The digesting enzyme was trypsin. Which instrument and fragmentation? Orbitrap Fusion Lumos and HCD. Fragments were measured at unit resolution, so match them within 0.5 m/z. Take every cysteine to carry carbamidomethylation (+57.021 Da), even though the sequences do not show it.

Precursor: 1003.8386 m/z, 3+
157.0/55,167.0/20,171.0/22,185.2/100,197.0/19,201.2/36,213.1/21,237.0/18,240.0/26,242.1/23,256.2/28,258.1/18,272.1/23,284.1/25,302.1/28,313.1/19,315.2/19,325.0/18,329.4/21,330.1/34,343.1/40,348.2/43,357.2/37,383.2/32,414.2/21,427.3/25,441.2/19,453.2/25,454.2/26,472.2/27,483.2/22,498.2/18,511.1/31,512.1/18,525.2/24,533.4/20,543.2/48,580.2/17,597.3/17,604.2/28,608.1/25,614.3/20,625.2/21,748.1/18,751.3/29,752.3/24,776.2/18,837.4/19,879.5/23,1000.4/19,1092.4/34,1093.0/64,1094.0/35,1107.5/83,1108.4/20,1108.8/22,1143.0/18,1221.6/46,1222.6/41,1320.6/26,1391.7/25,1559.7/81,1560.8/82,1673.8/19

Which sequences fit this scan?
ALAETGIAVPSYYNPAAVNPMKFAEQEK (almost certain)

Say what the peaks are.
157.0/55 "a2",167.0/20 "n/a",171.0/22 "n/a",185.2/100 "b2",197.0/19 "n/a",201.2/36 "n/a",213.1/21 "n/a",237.0/18 "n/a",240.0/26 "n/a",242.1/23 "n/a",256.2/28 "b3",258.1/18 "y2-H2O",272.1/23 "b6 2+",284.1/25 "n/a",302.1/28 "n/a",313.1/19 "n/a",315.2/19 "n/a",325.0/18 "n/a",329.4/21 "n/a",330.1/34 "n/a",343.1/40 "n/a",348.2/43 "n/a",357.2/37 "a4",383.2/32 "n/a",414.2/21 "n/a",427.3/25 "n/a",441.2/19 "n/a",453.2/25 "n/a",454.2/26 "n/a",472.2/27 "n/a",483.2/22 "n/a",498.2/18 "n/a",511.1/31 "n/a",512.1/18 "n/a",525.2/24 "b6-H2O",533.4/20 "y4",543.2/48 "b6",580.2/17 "n/a",597.3/17 "n/a",604.2/28 "y5",608.1/25 "n/a",614.3/20 "n/a",625.2/21 "n/a",748.1/18 "n/a",751.3/29 "y6",752.3/24 "n/a",776.2/18 "n/a",837.4/19 "y15 2+",879.5/23 "y7",1000.4/19 "y17 2+ or b20 2+",1092.4/34 "n/a",1093.0/64 "y19 2+",1094.0/35 "n/a",1107.5/83 "y9",1108.4/20 "y9 isotope",1108.8/22 "n/a",1143.0/18 "n/a",1221.6/46 "y10",1222.6/41 "y10 isotope",1320.6/26 "y11",1391.7/25 "y12",1559.7/81 "y14",1560.8/82 "y14 isotope",1673.8/19 "y15"

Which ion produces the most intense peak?
m/z 185.2 is assigned as b2, that is, the first 2 residues (AL), charge 1+.

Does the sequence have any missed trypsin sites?
Uncut after K22; total 1.